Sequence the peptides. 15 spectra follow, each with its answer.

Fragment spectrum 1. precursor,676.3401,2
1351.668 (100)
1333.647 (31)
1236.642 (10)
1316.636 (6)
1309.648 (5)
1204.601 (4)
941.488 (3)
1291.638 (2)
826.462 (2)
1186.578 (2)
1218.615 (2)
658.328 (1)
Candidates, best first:
1) DLRRERDSASF | 90%
Mods: none | Order not fixed by the main ion series: L2-R6, S8-S10
What each peak is:
1236.642,y10
826.462,b6
941.488,b7
1186.578,b10
1218.615,y10-18
1351.668,precursor

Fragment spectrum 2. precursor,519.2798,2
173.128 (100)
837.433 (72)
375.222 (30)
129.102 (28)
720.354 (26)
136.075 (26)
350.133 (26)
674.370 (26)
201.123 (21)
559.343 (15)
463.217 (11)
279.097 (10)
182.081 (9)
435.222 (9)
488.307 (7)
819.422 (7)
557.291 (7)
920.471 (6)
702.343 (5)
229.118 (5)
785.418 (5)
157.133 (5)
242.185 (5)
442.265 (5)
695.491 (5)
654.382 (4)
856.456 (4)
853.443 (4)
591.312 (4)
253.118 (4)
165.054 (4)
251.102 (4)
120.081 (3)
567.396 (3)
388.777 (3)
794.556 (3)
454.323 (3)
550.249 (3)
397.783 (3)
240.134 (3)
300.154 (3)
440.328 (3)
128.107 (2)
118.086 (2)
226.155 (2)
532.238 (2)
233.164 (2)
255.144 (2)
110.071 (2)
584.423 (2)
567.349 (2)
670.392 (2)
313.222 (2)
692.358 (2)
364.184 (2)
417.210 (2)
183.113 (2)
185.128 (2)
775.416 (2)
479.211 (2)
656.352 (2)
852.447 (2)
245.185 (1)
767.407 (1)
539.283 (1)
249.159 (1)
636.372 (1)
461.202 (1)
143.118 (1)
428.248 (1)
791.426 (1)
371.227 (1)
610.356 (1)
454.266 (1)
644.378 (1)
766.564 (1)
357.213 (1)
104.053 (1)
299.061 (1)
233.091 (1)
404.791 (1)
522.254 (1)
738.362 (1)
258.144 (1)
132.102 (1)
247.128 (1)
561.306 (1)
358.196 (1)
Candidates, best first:
1) SIYDAIKEV | 99%
Mods: none | Order not fixed by the main ion series: S1-I2
What each peak is:
118.086,y1
247.128,y2
375.222,y3
488.307,y4
559.343,y5
674.370,y6
837.433,y7
201.123,b2
364.184,b3
479.211,b4
550.249,b5
791.426,b7
920.471,b8
229.118,y2-18
357.213,y3-18
358.196,y3-17
819.422,y7-18
183.113,b2-18
461.202,b4-18
532.238,b5-18
173.128,a2
522.254,a5
157.133,internal-AI-28
185.128,internal-AI
240.134,internal-KE-18
242.185,internal-IK
251.102,internal-YD-28
258.144,internal-KE
279.097,internal-YD
300.154,internal-DAI
313.222,internal-AIK
350.133,internal-YDA
371.227,internal-IKE
428.248,internal-DAIK
442.265,internal-AIKE
463.217,internal-IYDA
136.075,imm. Y

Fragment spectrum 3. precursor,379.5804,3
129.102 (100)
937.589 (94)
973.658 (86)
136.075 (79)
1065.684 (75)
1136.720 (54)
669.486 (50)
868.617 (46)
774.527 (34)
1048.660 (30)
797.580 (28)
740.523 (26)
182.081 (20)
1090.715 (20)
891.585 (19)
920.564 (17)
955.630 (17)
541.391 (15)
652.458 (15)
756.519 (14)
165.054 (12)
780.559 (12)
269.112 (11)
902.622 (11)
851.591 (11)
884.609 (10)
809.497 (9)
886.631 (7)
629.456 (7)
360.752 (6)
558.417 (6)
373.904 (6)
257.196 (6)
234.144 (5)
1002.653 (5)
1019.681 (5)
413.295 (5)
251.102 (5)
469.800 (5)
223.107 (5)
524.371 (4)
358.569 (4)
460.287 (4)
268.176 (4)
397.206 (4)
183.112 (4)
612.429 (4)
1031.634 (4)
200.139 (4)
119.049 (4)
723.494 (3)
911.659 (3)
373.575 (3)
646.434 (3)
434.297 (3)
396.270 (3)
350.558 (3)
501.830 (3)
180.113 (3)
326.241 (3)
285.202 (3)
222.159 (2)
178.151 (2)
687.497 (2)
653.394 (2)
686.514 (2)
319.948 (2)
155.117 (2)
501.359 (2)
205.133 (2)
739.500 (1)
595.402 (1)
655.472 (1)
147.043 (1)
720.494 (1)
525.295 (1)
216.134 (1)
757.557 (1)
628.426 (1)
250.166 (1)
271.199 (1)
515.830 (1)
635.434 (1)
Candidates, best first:
1) AKKRKKKSY | 99%
Mods: none | Order not fixed by the main ion series: none
What each peak is:
182.081,y1
269.112,y2
397.206,y3
653.394,y5
809.497,y6
937.589,y7
1065.684,y8
200.139,b2
612.429,b5
740.523,b6
868.617,b7
251.102,y2-18
920.564,y7-17
1048.660,y8-17
183.112,b2-17
595.402,b5-17
723.494,b6-17
851.591,b7-17
373.575,precursor-18^3
373.904,precursor-17^3
1136.720,precursor
216.134,internal-KS
257.196,internal-KK
285.202,internal-KR
413.295,internal-KKR
541.391,internal-KKRK
136.075,imm. Y

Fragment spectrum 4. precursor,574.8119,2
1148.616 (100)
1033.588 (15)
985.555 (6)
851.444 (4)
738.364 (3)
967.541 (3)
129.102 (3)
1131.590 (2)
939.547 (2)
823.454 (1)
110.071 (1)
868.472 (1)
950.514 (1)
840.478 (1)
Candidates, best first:
1) DARRQQLVY | 90%
Mods: none | Order not fixed by the main ion series: A2-L7
What each peak is:
1033.588,y8
868.472,b7
967.541,b8
738.364,b6-17
851.444,b7-17
950.514,b8-17
840.478,a7
939.547,a8
1148.616,precursor

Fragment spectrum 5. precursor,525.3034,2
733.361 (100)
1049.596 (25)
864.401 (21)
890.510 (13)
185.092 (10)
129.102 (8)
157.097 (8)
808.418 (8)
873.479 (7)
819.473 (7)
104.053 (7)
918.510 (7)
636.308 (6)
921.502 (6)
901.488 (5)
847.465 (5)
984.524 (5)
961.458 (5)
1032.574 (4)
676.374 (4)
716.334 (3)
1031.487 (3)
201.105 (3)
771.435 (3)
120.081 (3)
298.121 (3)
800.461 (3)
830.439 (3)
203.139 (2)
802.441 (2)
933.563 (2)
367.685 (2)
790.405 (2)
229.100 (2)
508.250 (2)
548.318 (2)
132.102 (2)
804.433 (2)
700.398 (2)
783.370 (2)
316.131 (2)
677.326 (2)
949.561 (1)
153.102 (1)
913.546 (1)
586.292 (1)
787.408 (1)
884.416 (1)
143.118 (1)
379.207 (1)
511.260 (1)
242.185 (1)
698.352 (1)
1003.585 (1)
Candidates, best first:
1) KLSKDQFAL | 90%
Mods: none | Order not fixed by the main ion series: S3-Q6
What each peak is:
132.102,y1
203.139,y2
808.418,y7
921.502,y8
242.185,b2
700.398,b6
847.465,b7
918.510,b8
790.405,y7-18
830.439,b7-17
819.473,a7
890.510,a8
1049.596,precursor
120.081,imm. F

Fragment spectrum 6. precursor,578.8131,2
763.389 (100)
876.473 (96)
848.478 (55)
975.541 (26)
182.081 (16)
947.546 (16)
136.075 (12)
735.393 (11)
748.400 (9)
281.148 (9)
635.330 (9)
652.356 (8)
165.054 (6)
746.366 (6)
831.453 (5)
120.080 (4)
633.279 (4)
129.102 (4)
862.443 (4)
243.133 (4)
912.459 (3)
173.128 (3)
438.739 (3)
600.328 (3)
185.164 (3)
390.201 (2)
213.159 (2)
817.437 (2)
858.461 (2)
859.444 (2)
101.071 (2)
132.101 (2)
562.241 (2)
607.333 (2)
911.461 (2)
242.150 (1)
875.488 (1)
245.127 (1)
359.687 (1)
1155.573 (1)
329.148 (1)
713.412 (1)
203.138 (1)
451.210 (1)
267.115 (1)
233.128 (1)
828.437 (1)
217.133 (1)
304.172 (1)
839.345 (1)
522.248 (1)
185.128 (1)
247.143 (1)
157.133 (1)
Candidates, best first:
1) YMRALQIVY | 99%
Mods: none | Order not fixed by the main ion series: Y1-R3
What each peak is:
182.081,y1
281.148,y2
451.210,b3
522.248,b4
635.330,b5
763.389,b6
876.473,b7
438.739,b7^2
975.541,b8
746.366,b6-17
858.461,b7-18
859.444,b7-17
267.115,a2
607.333,a5
735.393,a6
848.478,a7
947.546,a8
157.133,internal-AL-28
185.128,internal-AL
185.164,internal-IV-28
213.159,internal-IV
242.150,internal-LQ
101.071,imm. Q
136.075,imm. Y

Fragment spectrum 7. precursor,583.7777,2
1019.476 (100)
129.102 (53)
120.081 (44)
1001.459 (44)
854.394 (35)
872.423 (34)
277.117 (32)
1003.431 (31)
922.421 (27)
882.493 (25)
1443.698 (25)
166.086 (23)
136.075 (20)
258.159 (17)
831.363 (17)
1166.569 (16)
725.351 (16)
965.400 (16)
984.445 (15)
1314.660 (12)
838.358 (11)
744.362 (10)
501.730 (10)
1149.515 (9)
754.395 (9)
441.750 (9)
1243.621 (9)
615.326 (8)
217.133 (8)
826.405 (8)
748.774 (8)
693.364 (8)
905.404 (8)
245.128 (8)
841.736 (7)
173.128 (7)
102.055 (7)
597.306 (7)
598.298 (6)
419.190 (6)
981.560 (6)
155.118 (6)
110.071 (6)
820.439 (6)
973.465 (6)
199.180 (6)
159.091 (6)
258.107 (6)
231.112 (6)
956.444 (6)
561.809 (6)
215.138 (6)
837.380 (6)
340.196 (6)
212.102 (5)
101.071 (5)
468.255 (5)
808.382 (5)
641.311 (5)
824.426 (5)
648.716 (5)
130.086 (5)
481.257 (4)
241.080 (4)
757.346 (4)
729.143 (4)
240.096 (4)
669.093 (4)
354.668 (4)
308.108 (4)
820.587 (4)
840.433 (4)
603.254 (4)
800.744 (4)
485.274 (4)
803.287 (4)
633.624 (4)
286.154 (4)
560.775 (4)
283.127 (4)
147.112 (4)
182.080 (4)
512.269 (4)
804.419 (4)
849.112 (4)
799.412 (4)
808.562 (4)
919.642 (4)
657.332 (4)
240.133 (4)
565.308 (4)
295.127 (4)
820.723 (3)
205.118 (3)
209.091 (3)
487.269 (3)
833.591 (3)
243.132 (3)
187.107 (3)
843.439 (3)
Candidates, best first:
1) FPNKQEQEF | 99%
Mods: none | Order not fixed by the main ion series: none
What each peak is:
166.086,y1
295.127,y2
808.382,y6
922.421,y7
1019.476,y8
245.128,b2
487.269,b4
615.326,b5
744.362,b6
872.423,b7
1001.459,b8
277.117,y2-18
905.404,y7-17
501.730,y8-17^2
597.306,b5-18
598.298,b5-17
984.445,b8-17
217.133,a2
973.465,a8
340.196,internal-PNK
468.255,internal-PNKQ
725.351,internal-PNKQEQ
101.071,imm. Q
102.055,imm. E
120.081,imm. F

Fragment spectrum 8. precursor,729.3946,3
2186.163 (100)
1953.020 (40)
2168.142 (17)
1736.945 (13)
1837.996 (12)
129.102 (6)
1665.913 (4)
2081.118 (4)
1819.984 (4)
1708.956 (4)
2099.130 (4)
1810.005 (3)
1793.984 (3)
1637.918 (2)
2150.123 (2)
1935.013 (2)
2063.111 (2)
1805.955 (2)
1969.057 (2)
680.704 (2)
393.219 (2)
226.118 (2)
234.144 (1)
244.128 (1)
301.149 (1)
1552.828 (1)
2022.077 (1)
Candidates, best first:
1) FPQNAIRQRSLGPSLATDKS | 85%
Mods: none | Order not fixed by the main ion series: F1-S14
What each peak is:
234.144,y2
1552.828,b14
1665.913,b15
1736.945,b16
1837.996,b17
1953.020,b18
2081.118,b19
2022.077,y19-17
1819.984,b17-18
1935.013,b18-18
2063.111,b19-18
1637.918,a15
1708.956,a16
1810.005,a17
2186.163,precursor

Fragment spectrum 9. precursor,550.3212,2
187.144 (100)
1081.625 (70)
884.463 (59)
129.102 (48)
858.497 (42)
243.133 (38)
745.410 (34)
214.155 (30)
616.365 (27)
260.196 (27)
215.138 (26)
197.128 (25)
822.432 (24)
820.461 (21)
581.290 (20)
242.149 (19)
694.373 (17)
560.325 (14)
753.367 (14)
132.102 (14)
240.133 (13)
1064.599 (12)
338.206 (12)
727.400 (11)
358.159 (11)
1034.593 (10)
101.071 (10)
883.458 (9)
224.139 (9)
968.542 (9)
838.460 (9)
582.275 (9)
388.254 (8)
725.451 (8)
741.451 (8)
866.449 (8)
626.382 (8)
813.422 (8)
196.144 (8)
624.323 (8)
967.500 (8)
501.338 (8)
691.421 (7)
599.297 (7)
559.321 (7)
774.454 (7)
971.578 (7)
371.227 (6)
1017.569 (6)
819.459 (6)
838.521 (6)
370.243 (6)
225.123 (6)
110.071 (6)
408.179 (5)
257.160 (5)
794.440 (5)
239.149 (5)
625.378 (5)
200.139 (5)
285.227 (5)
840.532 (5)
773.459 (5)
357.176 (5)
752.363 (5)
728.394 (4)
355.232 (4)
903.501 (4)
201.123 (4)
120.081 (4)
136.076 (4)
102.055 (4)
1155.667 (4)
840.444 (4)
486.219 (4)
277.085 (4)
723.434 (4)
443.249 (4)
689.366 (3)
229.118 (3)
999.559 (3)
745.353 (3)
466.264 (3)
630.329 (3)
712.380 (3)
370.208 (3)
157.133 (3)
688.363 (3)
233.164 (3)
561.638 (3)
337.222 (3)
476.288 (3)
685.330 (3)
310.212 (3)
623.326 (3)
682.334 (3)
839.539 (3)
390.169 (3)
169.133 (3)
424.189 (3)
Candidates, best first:
1) QLLEDIQKL | 99%
Mods: none | Order not fixed by the main ion series: none
What each peak is:
132.102,y1
260.196,y2
388.254,y3
501.338,y4
616.365,y5
745.410,y6
858.497,y7
971.578,y8
242.149,b2
355.232,b3
599.297,b5
712.380,b6
840.444,b7
968.542,b8
370.243,y3-18
371.227,y3-17
727.400,y6-18
728.394,y6-17
224.139,b2-18
225.123,b2-17
337.222,b3-18
338.206,b3-17
466.264,b4-18
581.290,b5-18
582.275,b5-17
694.373,b6-18
822.432,b7-18
101.071,a1
214.155,a2
357.176,internal-DIQ
358.159,internal-LED
486.219,internal-EDIQ
102.055,imm. E

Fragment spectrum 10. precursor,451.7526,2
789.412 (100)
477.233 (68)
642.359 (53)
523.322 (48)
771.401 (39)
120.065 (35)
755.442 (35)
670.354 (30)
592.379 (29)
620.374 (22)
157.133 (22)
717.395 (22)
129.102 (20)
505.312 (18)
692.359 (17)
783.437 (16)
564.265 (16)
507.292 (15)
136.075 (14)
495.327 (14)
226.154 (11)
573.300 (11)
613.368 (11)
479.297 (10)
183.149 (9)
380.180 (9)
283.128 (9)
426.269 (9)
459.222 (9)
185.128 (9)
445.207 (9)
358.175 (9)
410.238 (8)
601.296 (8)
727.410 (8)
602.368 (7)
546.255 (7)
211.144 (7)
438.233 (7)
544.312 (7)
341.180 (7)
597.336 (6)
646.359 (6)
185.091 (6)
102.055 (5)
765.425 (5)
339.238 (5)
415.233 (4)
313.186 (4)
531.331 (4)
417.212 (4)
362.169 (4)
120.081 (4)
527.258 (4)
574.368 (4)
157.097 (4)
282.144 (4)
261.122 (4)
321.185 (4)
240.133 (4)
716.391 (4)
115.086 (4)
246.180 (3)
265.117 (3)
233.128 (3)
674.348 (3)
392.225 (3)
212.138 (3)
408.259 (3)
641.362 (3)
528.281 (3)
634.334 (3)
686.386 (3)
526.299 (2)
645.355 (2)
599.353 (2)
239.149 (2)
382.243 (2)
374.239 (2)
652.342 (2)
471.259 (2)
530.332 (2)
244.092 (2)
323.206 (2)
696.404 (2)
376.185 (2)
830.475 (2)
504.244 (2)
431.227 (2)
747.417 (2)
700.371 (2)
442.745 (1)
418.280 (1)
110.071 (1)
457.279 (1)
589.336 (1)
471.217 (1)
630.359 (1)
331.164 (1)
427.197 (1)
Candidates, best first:
1) LPKSPPYT | 99%
Mods: none | Order not fixed by the main ion series: none
What each peak is:
120.065,y1
283.128,y2
380.180,y3
477.233,y4
564.265,y5
692.359,y6
789.412,y7
211.144,b2
339.238,b3
426.269,b4
523.322,b5
620.374,b6
783.437,b7
392.225,b7^2
102.055,y1-18
265.117,y2-18
362.169,y3-18
459.222,y4-18
546.255,y5-18
674.348,y6-18
771.401,y7-18
408.259,b4-18
505.312,b5-18
602.368,b6-18
765.425,b7-18
183.149,a2
495.327,a5
592.379,a6
755.442,a7
442.745,precursor-18^2
157.097,internal-SP-28
185.091,internal-SP
226.154,internal-PK
233.128,internal-PY-28
261.122,internal-PY
282.144,internal-SPP
313.186,internal-PKS
358.175,internal-PPY
410.238,internal-PKSP
445.207,internal-SPPY
507.292,internal-PKSPP
670.354,internal-PKSPPY
136.075,imm. Y

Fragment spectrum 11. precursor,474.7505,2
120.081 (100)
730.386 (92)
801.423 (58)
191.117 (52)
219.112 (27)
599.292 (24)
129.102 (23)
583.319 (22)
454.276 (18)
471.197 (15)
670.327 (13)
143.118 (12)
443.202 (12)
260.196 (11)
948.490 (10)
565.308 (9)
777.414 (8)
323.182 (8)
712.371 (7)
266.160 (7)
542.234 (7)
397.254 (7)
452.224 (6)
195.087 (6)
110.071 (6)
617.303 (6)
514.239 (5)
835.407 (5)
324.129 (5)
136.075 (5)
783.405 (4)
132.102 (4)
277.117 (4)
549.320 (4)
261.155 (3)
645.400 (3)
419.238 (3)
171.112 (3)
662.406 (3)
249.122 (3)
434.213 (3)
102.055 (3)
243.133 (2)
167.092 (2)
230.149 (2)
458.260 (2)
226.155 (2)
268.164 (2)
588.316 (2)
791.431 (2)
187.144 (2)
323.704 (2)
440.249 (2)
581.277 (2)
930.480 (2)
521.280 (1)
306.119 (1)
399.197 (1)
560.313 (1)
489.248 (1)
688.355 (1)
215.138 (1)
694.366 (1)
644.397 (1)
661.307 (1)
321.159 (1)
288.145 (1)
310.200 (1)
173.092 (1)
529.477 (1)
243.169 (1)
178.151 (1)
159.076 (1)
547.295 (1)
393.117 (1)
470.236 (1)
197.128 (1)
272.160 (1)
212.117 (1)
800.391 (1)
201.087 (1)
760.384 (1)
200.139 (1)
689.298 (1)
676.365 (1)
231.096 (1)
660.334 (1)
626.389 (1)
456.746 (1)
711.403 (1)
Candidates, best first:
1) FAFEGHKL | 99%
Mods: none | Order not fixed by the main ion series: none
What each peak is:
132.102,y1
260.196,y2
397.254,y3
454.276,y4
583.319,y5
730.386,y6
801.423,y7
219.112,b2
689.298,b6
243.169,y2-17
565.308,y5-18
712.371,y6-18
783.405,y7-18
191.117,a2
661.307,a6
948.490,precursor
167.092,internal-GH-28
195.087,internal-GH
249.122,internal-FE-28
266.160,internal-HK
277.117,internal-FE
306.119,internal-EGH-18
323.182,internal-GHK
324.129,internal-EGH
452.224,internal-EGHK
471.197,internal-FEGH
102.055,imm. E
110.071,imm. H
120.081,imm. F

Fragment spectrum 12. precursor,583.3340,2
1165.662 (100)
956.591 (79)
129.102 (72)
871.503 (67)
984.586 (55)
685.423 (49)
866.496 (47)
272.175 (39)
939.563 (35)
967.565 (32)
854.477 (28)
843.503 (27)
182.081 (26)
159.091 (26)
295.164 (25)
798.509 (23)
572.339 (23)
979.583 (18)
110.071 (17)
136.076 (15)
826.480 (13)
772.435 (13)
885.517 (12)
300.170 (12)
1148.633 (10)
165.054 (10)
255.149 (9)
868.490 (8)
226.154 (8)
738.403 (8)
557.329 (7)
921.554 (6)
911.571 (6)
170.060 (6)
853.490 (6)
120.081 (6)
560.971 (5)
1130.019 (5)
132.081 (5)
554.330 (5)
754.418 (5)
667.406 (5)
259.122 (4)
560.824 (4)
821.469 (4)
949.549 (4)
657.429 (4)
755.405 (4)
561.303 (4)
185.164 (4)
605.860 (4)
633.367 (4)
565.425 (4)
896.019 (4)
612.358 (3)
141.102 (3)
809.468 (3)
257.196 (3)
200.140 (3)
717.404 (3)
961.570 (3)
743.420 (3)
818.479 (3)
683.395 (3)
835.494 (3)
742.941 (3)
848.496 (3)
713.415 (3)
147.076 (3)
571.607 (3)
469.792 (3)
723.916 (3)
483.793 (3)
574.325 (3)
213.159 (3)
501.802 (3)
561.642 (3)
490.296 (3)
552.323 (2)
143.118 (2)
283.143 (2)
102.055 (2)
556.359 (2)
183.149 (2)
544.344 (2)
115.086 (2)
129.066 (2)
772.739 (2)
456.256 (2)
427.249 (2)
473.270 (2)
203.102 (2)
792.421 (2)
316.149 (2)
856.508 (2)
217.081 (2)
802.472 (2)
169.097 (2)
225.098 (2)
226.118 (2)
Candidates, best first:
1) WLKKSEVLY | 99%
Mods: none | Order not fixed by the main ion series: S5-E6
What each peak is:
182.081,y1
295.164,y2
738.403,y6
866.496,y7
979.583,y8
490.296,y8^2
300.170,b2
556.359,b4
772.435,b6
871.503,b7
984.586,b8
961.570,y8-18
754.418,b6-18
755.405,b6-17
853.490,b7-18
854.477,b7-17
427.249,b7-18^2
967.565,b8-17
483.793,b8-18^2
272.175,a2
843.503,a7
956.591,a8
574.325,precursor-18^2
1165.662,precursor
316.149,internal-SEV
473.270,internal-KKSE
102.055,imm. E
136.076,imm. Y
159.091,imm. W

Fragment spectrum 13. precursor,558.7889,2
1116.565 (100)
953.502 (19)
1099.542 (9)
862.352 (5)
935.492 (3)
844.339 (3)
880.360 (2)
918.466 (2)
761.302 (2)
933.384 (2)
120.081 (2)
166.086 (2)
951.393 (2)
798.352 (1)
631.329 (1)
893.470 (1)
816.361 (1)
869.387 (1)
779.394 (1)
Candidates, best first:
1) PPPGHGVHRY | 90%
Mods: none | Order not fixed by the main ion series: P1-H5, G6-H8
What each peak is:
631.329,y5
779.394,b8
935.492,b9
918.466,b9-17
1116.565,precursor

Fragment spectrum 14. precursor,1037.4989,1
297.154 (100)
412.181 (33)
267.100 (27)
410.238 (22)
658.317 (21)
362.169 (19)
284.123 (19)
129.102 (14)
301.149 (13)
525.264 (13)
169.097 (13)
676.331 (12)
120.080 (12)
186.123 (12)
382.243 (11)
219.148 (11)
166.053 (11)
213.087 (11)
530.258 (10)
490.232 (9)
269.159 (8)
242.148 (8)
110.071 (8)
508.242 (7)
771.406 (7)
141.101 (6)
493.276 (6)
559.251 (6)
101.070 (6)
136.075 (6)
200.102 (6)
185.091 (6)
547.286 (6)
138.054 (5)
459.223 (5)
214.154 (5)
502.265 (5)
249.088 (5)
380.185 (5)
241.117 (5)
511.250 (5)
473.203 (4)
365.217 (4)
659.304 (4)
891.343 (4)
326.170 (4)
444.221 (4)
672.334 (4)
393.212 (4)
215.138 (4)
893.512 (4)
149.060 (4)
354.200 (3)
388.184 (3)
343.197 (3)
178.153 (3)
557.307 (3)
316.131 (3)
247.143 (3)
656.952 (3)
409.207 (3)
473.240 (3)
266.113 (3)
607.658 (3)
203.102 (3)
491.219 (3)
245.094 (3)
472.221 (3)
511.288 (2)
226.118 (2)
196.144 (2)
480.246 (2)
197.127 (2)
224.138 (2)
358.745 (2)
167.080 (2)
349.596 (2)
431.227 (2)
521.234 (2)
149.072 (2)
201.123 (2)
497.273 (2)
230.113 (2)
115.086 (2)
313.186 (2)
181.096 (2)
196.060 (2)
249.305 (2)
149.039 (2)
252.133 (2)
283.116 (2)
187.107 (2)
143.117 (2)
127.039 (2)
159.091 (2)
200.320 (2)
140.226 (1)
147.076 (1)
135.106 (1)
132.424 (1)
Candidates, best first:
1) FVDPAQITM(ox) | 99%
Mods: oxidation on M9 | Order not fixed by the main ion series: F1-V2
What each peak is:
166.053,y1
267.100,y2
380.185,y3
508.242,y4
676.331,y6
247.143,b2
362.169,b3
459.223,b4
530.258,b5
658.317,b6
771.406,b7
203.102,y2-64
249.088,y2-18
490.232,y4-18
491.219,y4-17
659.304,y6-17
219.148,a2
431.227,a4
502.265,a5
284.123,internal-DPA
297.154,internal-PAQ
313.186,internal-AQI
343.197,internal-QIT
410.238,internal-PAQI
412.181,internal-DPAQ
511.288,internal-PAQIT
101.070,imm. Q
120.080,imm. F

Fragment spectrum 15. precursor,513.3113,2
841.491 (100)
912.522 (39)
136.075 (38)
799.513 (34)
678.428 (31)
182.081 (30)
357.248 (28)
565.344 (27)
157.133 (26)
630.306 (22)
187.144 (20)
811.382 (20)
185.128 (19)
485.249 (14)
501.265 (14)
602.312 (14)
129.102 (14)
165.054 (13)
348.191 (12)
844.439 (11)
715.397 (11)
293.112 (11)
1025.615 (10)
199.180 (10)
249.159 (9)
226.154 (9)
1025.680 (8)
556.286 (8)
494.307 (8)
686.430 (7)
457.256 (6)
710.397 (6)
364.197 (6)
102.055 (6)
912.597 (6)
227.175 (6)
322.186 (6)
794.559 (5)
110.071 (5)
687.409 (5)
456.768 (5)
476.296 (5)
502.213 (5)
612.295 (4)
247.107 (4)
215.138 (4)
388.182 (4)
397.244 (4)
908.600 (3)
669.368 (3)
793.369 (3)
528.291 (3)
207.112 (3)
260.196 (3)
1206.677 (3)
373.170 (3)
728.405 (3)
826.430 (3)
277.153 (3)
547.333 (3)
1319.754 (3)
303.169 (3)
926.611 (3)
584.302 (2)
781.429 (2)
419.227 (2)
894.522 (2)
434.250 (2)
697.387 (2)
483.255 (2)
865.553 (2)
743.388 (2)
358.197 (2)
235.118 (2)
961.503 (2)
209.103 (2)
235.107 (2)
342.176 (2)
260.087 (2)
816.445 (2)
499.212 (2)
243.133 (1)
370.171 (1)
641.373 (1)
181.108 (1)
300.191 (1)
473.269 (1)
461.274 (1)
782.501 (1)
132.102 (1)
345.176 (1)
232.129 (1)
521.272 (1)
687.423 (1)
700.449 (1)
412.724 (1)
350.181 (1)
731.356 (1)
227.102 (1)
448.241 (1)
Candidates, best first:
1) LAYIAHPKL | 99%
Mods: none | Order not fixed by the main ion series: none
What each peak is:
132.102,y1
260.196,y2
357.248,y3
494.307,y4
565.344,y5
678.428,y6
841.491,y7
912.522,y8
456.768,y8^2
185.128,b2
348.191,b3
461.274,b4
669.368,b6
894.522,b8
476.296,y4-18
157.133,a2
641.373,a6
1025.615,precursor
181.108,internal-AH-28
207.112,internal-AY-28
209.103,internal-AH
226.154,internal-PK
235.107,internal-AY
235.118,internal-HP
249.159,internal-YI-28
277.153,internal-YI
322.186,internal-IAH
419.227,internal-AYIA
434.250,internal-AHPK
485.249,internal-YIAH
110.071,imm. H
136.075,imm. Y

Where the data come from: The study looks for mycobacterial peptides presented by HLA molecules on THP-1 macrophages infected with BCG, to find new tuberculosis vaccine antigens. HLA class I (W6/32) peptides were eluted from infected cells under several conditions (live or heat-killed BCG, with or without IFN-gamma plus anti-IL10, harvested at 1 or 7 days). Each sample was split into two HPLC fraction pools. PMA-differentiated THP-1 cells infected with BCG-GFP; lysis, immunoprecipitation with W6/32 (HLA class I), acid elution, RP-HPLC cleanup into two pooled fractions (odd/even); nanoLC-MS/MS on Orbitrap Fusion Lumos, HCD, searched with no enzyme specificity. The samples were not digested with a protease. The experiment used Orbitrap Fusion Lumos as its mass spectrometer.